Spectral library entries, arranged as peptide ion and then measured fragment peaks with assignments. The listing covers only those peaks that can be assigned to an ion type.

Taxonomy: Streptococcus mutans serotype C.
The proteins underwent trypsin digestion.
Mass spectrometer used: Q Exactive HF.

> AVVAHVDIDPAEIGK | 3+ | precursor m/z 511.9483
110.072 32 immonium H
129.102 20 y1-H2O
143.118 100 a2
147.113 9 y1
171.113 27 b2
204.134 27 y2
298.139 20 internal PAE
307.678 11 y6++
308.172 46 internal VAH
317.218 22 y3
407.239 13 internal VVAH
517.299 11 y5
597.310 11 y11++
614.350 62 y6
957.490 16 y9
1056.558 15 y10
Probability correct: 99%